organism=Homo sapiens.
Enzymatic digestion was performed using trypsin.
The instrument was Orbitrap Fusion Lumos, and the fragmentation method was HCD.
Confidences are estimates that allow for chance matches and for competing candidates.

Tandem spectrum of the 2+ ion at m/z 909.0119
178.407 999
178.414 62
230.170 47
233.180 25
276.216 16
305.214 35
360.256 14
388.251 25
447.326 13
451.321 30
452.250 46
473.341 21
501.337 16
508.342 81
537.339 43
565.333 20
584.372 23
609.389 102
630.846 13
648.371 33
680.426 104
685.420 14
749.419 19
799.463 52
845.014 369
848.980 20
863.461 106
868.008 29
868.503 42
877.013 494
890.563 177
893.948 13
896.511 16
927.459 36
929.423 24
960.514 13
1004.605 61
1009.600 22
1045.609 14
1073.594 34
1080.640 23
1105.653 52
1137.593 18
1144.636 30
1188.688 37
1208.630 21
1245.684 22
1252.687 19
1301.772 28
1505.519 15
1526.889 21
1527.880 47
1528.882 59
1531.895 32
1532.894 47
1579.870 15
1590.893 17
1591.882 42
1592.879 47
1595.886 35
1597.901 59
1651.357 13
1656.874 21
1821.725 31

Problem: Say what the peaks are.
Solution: 305.214 is intact tag | 388.251 is y5-H2O^2 | 451.321 is y1 | 452.250 is b1 | 501.337 is b2-CH4SO | 508.342 is y2 | 537.339 is a2 | 565.333 is b2 | 609.389 is y3 | 648.371 is b3-CH4SO | 680.426 is y4 | 749.419 is b4-CH4SO | 863.461 is b5-CH4SO | 877.013 is p-CH4SO^2 | 890.563 is y6 | 927.459 is b5 | 960.514 is b6-CH4SO | 1004.605 is y7 | 1073.594 is b7-CH4SO | 1105.653 is y8 | 1137.593 is b7 | 1144.636 is b8-CH4SO | 1188.688 is y9-CH4SO | 1208.630 is b8 | 1245.684 is b9-CH4SO | 1252.687 is y9 | 1301.772 is y10-CH4SO

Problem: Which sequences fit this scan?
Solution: (+304.21)-M(+15.99)IM(+15.99)TNPIATGK(+304.21) (prob. 99%)

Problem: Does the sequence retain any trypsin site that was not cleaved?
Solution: Count: 0.

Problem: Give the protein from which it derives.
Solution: LIM and cysteine-rich domains protein 1 (LMCD1, Q9NZU5), residues 99 to 109.

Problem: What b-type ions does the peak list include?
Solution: b1, b2, b5, b7 and b8.

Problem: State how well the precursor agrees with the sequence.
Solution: Using the theoretical m/z of 909.0115, one obtains an error of +0.5 ppm.